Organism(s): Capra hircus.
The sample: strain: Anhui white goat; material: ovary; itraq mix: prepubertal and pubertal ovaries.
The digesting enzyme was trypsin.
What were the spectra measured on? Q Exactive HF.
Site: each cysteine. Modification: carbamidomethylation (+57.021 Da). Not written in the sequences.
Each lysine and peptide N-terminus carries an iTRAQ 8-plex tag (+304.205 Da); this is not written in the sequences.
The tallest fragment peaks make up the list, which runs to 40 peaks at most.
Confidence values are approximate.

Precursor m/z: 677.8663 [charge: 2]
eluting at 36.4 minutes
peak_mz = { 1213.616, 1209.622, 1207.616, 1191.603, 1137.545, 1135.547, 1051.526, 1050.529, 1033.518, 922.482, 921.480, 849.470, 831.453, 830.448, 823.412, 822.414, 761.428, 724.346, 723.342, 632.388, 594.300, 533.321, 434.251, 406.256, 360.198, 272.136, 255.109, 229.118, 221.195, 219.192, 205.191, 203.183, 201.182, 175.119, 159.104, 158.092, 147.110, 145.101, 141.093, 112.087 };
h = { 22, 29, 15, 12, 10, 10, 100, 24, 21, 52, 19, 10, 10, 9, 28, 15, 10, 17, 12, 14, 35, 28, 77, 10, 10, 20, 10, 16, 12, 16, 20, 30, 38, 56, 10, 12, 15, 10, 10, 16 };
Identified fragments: 175.119 [y1 +R], 360.198 [y3 +AN], 594.300 [y5 +SF], 723.342 [y6 +E], 822.414 [y7 +V], 921.480 [y8 +V], 434.251 [b1 +E], 533.321 [b2 +V], 632.388 [b3 +V], 761.428 [b4 +E], 158.092 [y1-NH3], 272.136 [y2-NH3], 830.448 [b5-H2O], 406.256 [a1], 112.087 [immonium R-NH3]
Suggested sequence: EVVESFANR
Confidence: 99%
Next best: -
Calculated mass: 1353.7195 Da
Explained intensity: 39%
Bond coverage: 6 of 8
Precursor neutral mass: 1353.718 Da